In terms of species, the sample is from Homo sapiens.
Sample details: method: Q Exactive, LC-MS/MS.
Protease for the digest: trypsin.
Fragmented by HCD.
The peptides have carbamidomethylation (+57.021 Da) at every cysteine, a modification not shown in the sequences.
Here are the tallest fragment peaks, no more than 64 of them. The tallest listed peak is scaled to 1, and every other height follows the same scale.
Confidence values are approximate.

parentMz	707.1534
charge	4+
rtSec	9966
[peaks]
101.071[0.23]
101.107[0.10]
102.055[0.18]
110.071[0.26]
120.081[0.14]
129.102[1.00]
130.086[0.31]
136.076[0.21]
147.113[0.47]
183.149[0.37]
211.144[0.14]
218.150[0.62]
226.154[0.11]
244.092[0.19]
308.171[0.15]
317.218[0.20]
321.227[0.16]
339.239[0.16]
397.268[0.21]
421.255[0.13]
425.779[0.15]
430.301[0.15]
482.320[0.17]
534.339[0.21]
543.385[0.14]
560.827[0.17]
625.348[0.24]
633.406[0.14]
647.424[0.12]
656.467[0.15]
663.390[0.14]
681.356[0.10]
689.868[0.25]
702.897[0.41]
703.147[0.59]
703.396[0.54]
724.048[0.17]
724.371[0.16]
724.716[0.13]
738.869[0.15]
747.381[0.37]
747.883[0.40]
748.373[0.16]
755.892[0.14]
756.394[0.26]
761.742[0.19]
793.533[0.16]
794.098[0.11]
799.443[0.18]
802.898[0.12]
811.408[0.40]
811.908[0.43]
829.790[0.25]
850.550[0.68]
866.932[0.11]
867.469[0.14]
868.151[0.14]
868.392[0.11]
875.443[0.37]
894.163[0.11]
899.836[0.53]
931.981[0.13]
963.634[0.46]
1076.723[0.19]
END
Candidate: KPIPRISQAEEEDQQLLGHLLLVAK
Match confidence: high, 99%
Mass error: +1.2 ppm; Intensity explained: 85%; Taxon: Homo sapiens; Measured neutral mass: 2824.584 Da; Stretches of unproven order: P4-E10
Peak annotations: 129.10 y1-H2O, 850.55 y8, 218.15 y2, 703.15 p-NH3^4+ 13C, 703.40 p-NH3^4+ 13C2, 899.84 y24^3+, 147.11 y1, 963.63 y9, 811.91 b14^2+ 13C, 702.90 p-NH3^4+, 747.88 b13^2+ 13C, 811.41 b14^2+, 875.44 b15^2+, 747.38 b13^2+, 183.15 internal PI-CO, 130.09 y1-NH3, 110.07 imm. H, 829.79 y22^3+, 689.87 b12^2+, 625.35 b11^2+, 101.07 imm. Q, 397.27 y7^2+, 317.22 y3, 1076.72 y10, 244.09 internal DQ, 761.74 b20^3+, 799.44 b21^3+, 102.06 imm. E, 560.83 b10^2+, 482.32 y9^2+, 724.05 b19^3+, 339.24 b3, 793.53 y7, 321.23 b3-H2O, 738.87 b13-NH3^2+, 425.78 y8^2+, 656.47 y6, 430.30 y4, 308.17 internal LGH, 543.39 y5, 211.14 internal PI, 931.98 b16^2+, 421.26 internal LLGH, 802.90 b14-NH3^2+, 866.93 b15-NH3^2+, 226.15 b2, 681.36 b12-NH3^2+, 101.11 a1